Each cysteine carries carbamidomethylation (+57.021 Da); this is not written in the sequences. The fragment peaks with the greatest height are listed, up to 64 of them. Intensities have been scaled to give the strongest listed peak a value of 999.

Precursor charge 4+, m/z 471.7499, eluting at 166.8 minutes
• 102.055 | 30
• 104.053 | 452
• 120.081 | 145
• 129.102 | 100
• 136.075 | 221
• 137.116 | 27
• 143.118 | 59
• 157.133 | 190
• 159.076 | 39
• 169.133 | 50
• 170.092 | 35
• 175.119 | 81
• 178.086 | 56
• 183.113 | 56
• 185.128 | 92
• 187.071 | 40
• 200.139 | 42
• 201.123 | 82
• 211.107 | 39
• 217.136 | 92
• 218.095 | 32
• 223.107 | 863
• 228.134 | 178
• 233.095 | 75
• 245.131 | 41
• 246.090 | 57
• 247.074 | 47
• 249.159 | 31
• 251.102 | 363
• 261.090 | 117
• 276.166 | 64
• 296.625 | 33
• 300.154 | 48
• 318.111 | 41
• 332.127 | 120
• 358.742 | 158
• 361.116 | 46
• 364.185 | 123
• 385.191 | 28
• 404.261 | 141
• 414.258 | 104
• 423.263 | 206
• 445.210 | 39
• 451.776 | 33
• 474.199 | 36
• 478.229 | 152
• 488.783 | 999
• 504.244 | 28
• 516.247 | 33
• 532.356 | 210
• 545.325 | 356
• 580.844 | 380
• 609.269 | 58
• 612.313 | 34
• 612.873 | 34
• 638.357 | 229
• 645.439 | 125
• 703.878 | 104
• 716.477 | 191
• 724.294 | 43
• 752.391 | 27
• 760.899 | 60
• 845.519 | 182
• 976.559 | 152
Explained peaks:
ion	m/z
y1	175.119
y2	276.166
y3	404.261
y4	532.356
y5	645.439
y6	716.477
y6(2+)	358.742
y7	845.519
y7(2+)	423.263
y8	976.559
y8(2+)	488.783
y9(2+)	545.325
y10(2+)	580.844
y11(2+)	638.357
y12(2+)	703.878
y13(2+)	760.899
b2	251.102
b3	364.185
b4	478.229
b5	609.269
b6	724.294
y7-H2O(2+)	414.258
y13-NH3(2+)	752.391
b2-H2O	233.095
a2	223.107
internal AI-CO	157.133
internal DA-CO	159.076
internal AI	185.128
internal DA	187.071
internal LN-CO	200.139
internal IM-CO	217.136
internal NM-CO	218.095
internal LN	228.134
internal IM	245.131
internal NM	246.090
internal MD	247.074
internal ME	261.090
internal DAI	300.154
internal MDA	318.111
internal MEA	332.127
internal NMD	361.116
internal AIME	445.210
internal LNMD	474.199
imm E	102.055
imm M	104.053
imm Y	136.075
Top hit: SYLNMDAIMEAIKKTR
Probability: 0.99
Formula: C81H138N22O25S2 | Monoisotopic mass: 1882.9645 Da | Precursor mass error: +3.2 ppm | Intensity explained: 89% | Protein match: Propionyl-CoA carboxylase alpha chain, mitochondrial (PCCA, P05165) | Location: 120-135 | Observed mass: 1882.970 Da

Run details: The specimen is from Homo sapiens. Sample details: material: prostate tissue (FFPE radical prostatectomy); extract: whole cell protein extract, SAX fractionated; method: Super-SILAC spike-in reference, Q Exactive. Protease used: trypsin. Method used for fragmentation: HCD.